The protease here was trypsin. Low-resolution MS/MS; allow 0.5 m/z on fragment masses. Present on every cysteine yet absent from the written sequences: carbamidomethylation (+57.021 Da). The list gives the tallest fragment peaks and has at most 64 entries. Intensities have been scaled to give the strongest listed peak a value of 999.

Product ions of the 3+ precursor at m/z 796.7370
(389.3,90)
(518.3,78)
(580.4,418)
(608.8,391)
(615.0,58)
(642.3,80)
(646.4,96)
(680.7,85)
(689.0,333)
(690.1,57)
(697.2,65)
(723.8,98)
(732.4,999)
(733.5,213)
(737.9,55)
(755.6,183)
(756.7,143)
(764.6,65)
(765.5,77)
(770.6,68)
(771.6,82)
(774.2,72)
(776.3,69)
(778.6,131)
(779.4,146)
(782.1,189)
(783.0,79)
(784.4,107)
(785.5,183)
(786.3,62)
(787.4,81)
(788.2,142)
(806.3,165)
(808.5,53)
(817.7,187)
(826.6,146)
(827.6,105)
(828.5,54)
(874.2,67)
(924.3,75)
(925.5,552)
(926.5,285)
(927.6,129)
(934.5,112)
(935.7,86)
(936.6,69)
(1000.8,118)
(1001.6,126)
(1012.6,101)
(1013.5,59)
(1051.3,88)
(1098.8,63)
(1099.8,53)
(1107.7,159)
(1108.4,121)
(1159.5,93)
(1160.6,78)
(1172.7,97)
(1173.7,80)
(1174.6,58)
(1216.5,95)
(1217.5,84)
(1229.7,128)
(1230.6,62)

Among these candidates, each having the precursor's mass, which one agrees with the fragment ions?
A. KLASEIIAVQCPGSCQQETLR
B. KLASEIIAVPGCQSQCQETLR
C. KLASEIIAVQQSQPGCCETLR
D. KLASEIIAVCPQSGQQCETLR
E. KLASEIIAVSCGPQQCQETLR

KLASEIIAVSCGPQQCQETLR (E). b and y ions with a match: 17 for A, 17 for B, 15 for C, 16 for D and 25 for E.

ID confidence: 0.99
Peak annotations:
  389.3 y_3
  518.3 y_4
  580.4 y_9++
  608.8 y_10++
  646.4 y_5
  689.0 y_11++
  732.4 y_12++
  755.6 b_7
  782.1 y_13++
  806.3 y_6
  817.7 y_14++
  826.6 b_8
  874.2 y_15++
  925.5 b_9
  926.5 b_9 13C
  934.5 y_7
  1000.8 b_18++
  1012.6 b_10
  1013.5 b_10 13C
  1051.3 b_19++
  1098.8 b_20-H2O++
  1107.7 b_20++
  1159.5 y_9
  1160.6 y_9 13C
  1172.7 b_11
  1173.7 b_11 13C
  1216.5 y_10
  1217.5 y_10 13C
  1229.7 b_12
  1230.6 b_12 13C